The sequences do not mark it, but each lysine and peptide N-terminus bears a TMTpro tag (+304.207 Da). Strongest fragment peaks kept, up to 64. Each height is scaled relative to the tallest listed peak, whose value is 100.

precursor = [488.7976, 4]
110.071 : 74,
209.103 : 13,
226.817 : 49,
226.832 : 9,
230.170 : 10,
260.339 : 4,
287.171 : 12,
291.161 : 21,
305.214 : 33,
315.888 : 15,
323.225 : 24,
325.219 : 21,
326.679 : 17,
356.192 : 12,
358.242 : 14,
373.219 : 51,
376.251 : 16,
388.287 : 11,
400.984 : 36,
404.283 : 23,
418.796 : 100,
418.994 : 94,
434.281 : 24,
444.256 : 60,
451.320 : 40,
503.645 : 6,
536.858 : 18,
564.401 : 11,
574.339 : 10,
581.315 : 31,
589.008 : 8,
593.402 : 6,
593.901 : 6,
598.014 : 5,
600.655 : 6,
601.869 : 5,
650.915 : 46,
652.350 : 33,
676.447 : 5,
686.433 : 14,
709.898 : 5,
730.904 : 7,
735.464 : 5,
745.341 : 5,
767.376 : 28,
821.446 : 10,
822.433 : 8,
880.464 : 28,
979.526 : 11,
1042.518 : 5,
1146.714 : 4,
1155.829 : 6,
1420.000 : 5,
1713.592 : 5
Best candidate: VKHVLDAHAPTR
Conf.: 99%
Modifications: only the fixed ones; Chemical formula: C75[13C]14H148N22[15N]4O22; Calculated monoisotopic mass: 1951.1613 Da; Explained intensity: 61%; Source protein: Conserved Two-component response regulator (Bd3451, Q6MHT7); Position in protein: 112-123; Organism: Bdellovibrio bacteriovorus; Measured neutral mass: 1951.161 Da
Matched peaks: imm(H) (110.071), AH internal (209.103), y5 2+ (291.161), whole tag (305.214), b3 3+ (325.219), y6 2+ (326.679), y3-NH3 (356.192), b4 3+ (358.242), y3 (373.219), b1 (404.283), b2 2+ (418.796), b6 3+ (434.281), y4 (444.256), b8 3+ (503.645), b4 2+ (536.858), y5 (581.315), b5 2+ (593.402), b5 2+ isotope (593.901), b6 2+ (650.915), y6 (652.350), b7 2+ (686.433), y7 (767.376), y8 (880.464), y9 (979.526)

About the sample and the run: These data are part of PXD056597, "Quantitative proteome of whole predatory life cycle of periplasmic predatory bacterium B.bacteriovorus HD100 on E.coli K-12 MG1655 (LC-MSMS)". The specimen is from Bdellovibrio bacteriovorus HD100. Experimental condition: strain: HD100 and K-12 MG1655; material: cell pellet; genotype: wild type; medium: Ca/HEPES buffer. Digestion was done with trypsin. Which instrument? Orbitrap Fusion Lumos.